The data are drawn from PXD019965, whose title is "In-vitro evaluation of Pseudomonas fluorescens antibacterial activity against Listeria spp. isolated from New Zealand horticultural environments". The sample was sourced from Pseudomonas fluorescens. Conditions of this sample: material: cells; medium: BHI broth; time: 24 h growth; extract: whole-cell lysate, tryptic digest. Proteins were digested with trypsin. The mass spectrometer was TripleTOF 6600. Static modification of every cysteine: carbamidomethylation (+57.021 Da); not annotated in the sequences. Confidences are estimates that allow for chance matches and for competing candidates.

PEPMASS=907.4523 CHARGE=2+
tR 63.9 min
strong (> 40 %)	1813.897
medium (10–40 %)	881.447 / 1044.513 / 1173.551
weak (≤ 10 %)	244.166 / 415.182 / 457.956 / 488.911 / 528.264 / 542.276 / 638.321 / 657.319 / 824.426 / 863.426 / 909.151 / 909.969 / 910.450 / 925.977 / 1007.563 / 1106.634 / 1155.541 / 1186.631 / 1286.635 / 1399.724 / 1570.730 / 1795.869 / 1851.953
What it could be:
#1 VEADLLEYGSVEQHPK - very high
Molecular formula: C80H124N20O28
Bonds covered: 8 of 15
Protein: Translation initiation factor IF-3 (infC, C3JZN6)
Precursor neutral mass: 1812.890 Da
Residues whose order the peaks leave open: V1-D4, S10-V11, E12-H14, P15-K16
Explained peaks: {"244.166": "y2", "415.182": "b4", "528.264": "b5", "638.321": "y5", "824.426": "y7", "863.426": "y8-H2O", "881.447": "y8", "1044.513": "y9", "1155.541": "y10-H2O", "1173.551": "y10", "1286.635": "y11", "1399.724": "y12", "1570.730": "b14", "1813.897": "p"}